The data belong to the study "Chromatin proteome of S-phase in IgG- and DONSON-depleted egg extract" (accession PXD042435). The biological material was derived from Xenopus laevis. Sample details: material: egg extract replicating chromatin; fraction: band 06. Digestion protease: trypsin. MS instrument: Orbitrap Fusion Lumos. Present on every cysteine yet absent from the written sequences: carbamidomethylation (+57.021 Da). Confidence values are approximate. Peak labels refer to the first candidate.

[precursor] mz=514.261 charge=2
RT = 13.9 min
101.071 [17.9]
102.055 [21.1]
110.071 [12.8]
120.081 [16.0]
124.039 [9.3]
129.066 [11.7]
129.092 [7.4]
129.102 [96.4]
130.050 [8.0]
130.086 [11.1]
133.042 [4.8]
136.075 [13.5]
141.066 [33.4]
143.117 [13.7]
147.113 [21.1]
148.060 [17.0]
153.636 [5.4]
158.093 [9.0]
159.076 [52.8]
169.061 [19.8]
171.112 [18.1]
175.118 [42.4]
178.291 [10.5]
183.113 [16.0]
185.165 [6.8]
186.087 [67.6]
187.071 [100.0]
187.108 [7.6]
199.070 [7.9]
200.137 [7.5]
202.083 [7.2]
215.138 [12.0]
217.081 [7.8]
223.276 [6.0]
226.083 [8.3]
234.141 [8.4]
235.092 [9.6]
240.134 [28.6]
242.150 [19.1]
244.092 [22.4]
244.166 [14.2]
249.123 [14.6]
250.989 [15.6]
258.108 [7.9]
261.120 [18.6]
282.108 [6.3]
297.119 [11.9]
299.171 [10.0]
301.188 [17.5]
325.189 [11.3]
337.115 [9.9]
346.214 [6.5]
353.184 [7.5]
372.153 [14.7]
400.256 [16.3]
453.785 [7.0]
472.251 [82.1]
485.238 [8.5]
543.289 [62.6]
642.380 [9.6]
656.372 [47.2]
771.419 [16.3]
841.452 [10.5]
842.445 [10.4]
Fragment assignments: 175.118 y1 +R, 472.251 y4 +PAE, 543.289 y5 +A, 656.372 y6 +L, 841.452 y8 +GQ, 187.071 b2 +GE, 244.092 b3 +G, 372.153 b4 +Q, 485.238 b5 +L, 158.093 y1-NH3, 169.061 b2-H2O, 226.083 b3-H2O, 159.076 a2, 240.134 internal APA, 299.171 internal GQL, 101.071 immonium Q, 102.055 immonium E
Best candidate: GEGQLAPAER - 0.99
Modified residues: none; Intensity explained: 45%; Bond coverage: 6 of 9; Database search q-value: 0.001